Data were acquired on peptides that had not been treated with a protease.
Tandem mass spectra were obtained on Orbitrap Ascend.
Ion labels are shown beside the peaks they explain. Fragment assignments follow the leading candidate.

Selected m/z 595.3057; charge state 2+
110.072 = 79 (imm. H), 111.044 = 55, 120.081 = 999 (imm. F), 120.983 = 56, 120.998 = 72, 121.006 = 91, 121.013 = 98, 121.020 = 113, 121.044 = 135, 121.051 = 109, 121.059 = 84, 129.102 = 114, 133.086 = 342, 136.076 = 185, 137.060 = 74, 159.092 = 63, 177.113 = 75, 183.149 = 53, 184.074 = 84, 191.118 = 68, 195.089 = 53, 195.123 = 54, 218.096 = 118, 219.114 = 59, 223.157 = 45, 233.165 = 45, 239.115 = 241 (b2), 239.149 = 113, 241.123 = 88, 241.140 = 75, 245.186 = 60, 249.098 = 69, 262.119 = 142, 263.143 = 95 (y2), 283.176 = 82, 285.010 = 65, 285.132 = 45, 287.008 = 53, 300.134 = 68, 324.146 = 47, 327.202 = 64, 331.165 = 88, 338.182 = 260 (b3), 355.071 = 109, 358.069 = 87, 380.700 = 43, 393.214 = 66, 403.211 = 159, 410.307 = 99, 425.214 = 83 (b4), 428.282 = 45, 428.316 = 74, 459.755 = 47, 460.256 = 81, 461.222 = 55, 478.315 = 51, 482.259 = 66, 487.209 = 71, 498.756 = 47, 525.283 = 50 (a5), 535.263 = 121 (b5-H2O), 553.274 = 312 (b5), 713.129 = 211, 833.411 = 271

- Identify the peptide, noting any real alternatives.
  THVSQIFNMI - 0.98

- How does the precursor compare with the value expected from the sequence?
  The calculated value is m/z 595.3053, and the resulting error is +0.6 ppm.

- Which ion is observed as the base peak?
  m/z 120.081, ion imm. F, the immonium ion of phenylalanine.

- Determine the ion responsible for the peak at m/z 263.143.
  The peak at m/z 263.143 belongs to y2, i.e. the last 2 residues (MI), charge 1+.

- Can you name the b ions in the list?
  b2, b3, b4 and b5.